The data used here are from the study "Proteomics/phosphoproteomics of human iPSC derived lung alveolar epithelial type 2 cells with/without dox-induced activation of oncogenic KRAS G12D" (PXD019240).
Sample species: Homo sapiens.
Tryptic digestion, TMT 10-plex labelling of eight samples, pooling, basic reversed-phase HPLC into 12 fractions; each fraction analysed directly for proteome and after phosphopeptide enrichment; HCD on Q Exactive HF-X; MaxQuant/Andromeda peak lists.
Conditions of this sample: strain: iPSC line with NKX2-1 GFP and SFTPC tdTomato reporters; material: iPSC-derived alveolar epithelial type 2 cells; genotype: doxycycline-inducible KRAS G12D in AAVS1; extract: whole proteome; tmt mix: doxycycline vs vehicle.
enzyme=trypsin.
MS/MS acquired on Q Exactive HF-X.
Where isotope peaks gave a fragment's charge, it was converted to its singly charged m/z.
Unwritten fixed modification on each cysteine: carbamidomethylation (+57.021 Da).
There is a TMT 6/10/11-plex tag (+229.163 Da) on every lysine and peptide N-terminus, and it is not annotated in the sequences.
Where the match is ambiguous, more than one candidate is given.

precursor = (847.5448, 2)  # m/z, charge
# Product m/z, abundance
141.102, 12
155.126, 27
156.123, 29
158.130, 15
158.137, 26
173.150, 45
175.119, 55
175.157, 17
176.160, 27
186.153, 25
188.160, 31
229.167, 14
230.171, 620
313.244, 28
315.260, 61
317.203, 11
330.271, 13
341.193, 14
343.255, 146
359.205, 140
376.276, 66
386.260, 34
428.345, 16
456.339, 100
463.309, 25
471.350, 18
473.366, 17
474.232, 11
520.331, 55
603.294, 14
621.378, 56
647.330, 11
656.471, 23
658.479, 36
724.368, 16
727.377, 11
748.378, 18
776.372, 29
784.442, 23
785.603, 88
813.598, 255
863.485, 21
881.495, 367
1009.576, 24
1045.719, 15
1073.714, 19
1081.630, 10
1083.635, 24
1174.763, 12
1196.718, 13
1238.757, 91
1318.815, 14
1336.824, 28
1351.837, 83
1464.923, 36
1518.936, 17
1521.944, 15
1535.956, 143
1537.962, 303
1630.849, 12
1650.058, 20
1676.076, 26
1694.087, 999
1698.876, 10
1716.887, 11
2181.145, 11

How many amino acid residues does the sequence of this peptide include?
Residue count: 9.

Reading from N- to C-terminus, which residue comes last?
It is lysine (K).

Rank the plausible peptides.
LLKPYTGSK
Probability correct: 99%

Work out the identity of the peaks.
whole tag (230.171); a1 (315.260); b1 (343.255); y1 (376.276); a2 (428.345); b2 (456.339); y2 (463.309); y3 (520.331); y4 (621.378); y5 (784.442); a3 (785.603); b3 (813.598); y6-H2O (863.485); y6 (881.495); a5 (1045.719); b5 (1073.714); b6 (1174.763); y7 (1238.757); b8 (1318.815); y8 (1351.837); p (1694.087)

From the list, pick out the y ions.
y1, y2, y3, y4, y5, y6, y7 and y8.

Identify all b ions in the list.
b1, b2, b3, b5, b6 and b8.